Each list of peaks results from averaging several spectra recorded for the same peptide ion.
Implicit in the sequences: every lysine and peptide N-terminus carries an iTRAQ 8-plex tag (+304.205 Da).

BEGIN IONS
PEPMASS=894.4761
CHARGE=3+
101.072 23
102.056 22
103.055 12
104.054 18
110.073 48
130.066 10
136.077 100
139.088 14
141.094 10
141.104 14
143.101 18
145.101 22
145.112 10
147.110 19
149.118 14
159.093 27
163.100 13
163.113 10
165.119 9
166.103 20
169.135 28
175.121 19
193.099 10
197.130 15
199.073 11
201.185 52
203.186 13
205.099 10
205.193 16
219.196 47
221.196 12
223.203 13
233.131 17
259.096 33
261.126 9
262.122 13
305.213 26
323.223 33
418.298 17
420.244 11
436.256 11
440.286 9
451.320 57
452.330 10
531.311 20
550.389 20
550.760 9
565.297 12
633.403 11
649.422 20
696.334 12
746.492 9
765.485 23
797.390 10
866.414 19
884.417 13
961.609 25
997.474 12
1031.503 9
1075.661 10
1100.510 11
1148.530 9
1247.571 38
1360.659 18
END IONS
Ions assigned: y1 451.320 | y2 550.389 | y4 765.485 | y6 961.609 | y7 1075.661 | b1 436.256 | b2 565.297 | b3 696.334 | b4 797.390 | b5 884.417 | b6 1031.503 | b8 1247.571 | b9 1360.659 | b5-H2O 866.414 | b7-H2O 1100.510 | immonium Q 101.072 | immonium E 102.056 | immonium M 104.054 | whole tag 305.213 | y1 isotope 452.330
ID: MEMTSFSELVFNPVSQVK (prob. 99%)
Chemical formula: C106[13C]14H193N27[15N]2O35S2
Bonds covered: 13 of 17
Species: Escherichia coli
Order not shown by the fragments: S7-E8, V10-F11, P13-V14, S15-Q16

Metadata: The sample originates from Escherichia coli. The experiment used HCD for fragmentation.